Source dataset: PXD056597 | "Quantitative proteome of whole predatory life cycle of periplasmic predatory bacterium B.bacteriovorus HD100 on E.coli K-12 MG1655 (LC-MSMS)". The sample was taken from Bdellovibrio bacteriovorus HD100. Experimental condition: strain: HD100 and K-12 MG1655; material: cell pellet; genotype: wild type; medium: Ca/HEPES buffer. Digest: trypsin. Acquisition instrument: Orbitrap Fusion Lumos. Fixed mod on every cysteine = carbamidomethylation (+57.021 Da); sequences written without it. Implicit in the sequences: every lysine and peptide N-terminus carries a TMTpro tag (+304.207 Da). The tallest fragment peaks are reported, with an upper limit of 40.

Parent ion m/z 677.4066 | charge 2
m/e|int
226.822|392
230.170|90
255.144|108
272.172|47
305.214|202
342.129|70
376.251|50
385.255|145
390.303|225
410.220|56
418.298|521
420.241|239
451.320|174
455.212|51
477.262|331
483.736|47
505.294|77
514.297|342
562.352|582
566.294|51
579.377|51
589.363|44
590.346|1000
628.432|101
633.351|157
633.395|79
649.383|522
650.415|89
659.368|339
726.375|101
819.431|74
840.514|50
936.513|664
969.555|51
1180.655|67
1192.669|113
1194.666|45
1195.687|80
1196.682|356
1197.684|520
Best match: IPLPDELPR
Confidence in the match: 99%
PTMs: only the fixed ones; Monoisotopic mass: 1352.7988 Da; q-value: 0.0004; From protein: Uncharacterized protein (Bd2110, Q6MLA5); Species: Bdellovibrio bacteriovorus
Matched peaks: 936.513 = y(8) | 418.298 = b(1) | 514.297 = y(4) | 390.303 = a(1) | 305.214 = tag ion | 385.255 = y(3) | 255.144 = y(2)-NH3 | 726.375 = y(6) | 628.432 = b(3) | 342.129 = int. PDE | 969.555 = b(6) | 455.212 = int. LPDE | 840.514 = b(5) | 272.172 = y(2)